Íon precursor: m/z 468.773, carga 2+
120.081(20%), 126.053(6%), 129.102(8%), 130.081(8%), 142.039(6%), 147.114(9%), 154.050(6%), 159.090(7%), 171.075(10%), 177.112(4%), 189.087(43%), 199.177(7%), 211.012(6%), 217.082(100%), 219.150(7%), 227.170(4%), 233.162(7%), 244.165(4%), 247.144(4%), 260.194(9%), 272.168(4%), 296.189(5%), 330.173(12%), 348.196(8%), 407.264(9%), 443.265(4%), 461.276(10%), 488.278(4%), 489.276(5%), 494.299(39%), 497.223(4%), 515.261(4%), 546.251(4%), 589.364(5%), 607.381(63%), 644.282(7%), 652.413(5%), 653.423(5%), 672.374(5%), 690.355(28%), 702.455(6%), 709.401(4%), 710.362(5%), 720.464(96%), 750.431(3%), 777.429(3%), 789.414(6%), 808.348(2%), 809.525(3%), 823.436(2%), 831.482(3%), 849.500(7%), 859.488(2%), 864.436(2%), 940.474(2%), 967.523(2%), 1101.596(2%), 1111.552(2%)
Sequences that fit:
- SEILSFIK | confident
Modifications: none
Monoisotopic mass: 935.5328 Da
Share of listed intensity explained: 65%
Cleavages seen: 7 of 7
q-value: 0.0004
Source protein: GTP cyclohydrolase 1 (folE, Q6HL44)
Residues the ladder does not order: none
Peak identities:
mz,ion
217.082,b2
720.464,y6
607.381,y5
189.087,a2
494.299,y4
120.081,imm F
461.276,ILSF internal
260.194,y2
407.264,y3
147.114,y1
129.102,y1-H2O
849.500,y7
702.455,y6-H2O
589.364,y5-H2O
831.482,y7-H2O

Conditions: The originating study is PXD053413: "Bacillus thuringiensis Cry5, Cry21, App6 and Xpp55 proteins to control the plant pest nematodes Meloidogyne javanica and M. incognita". Taxonomy: Bacillus thuringiensis. Digestion protease: trypsin. Recorded on TripleTOF 6600.